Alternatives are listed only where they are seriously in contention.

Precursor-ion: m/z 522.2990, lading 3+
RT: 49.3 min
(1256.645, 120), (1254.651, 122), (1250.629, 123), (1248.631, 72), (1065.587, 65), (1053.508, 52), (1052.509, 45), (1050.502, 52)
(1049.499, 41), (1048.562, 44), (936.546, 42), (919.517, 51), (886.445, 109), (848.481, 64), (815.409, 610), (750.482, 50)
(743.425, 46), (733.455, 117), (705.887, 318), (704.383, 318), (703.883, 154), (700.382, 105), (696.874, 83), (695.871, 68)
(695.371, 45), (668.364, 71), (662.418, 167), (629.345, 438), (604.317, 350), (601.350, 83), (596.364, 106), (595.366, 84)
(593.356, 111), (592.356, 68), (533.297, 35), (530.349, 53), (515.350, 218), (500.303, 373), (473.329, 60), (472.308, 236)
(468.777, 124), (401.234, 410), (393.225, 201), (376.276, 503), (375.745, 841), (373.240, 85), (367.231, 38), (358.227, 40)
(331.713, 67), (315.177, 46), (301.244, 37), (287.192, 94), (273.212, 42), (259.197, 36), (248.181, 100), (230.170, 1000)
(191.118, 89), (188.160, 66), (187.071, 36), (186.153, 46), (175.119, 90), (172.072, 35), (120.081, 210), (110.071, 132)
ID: (tmt)-GNVEADAFRK(tmt)
Confidence in the match: almost certain, 99%
Mods: a TMT 6/10/11-plex tag on the N-terminus and a TMT 6/10/11-plex tag on K10
Molecular formula: C63[13C]8H115N17[15N]2O20
Theoretical neutral mass: 1563.8775 Da
Precursor error: -1.5 ppm
Intensity explained: 64%
Bond coverage: 8 of 9
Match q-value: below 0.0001
Species: Mus musculus
Fragment annotation: 230.170: whole tag; 375.745: y4(2+); 815.409: b6; 376.276: y1; 629.345: b4; 401.234: b2; 500.303: b3; 472.308: a3; 515.350: y2-NH3; 120.081: imm F; 662.418: y3-NH3; 468.777: y6(2+); 733.455: y4-NH3; 886.445: b7; 700.382: b5; 287.192: b1; 373.240: a2; 601.350: a4; 331.713: y3-NH3(2+); 1065.587: y7; 848.481: y5-NH3; 919.517: y6-NH3; 750.482: y4; 1048.562: y7-NH3; 936.546: y6; 367.231: y4-NH3(2+); 187.071: AD internal; 259.197: a1; 533.297: y7(2+)

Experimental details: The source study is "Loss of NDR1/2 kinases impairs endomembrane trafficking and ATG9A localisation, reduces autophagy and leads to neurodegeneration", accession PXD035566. The sample comes from Mus musculus. Enzyme used for proteolysis: trypsin. Acquired on Orbitrap Eclipse with HCD.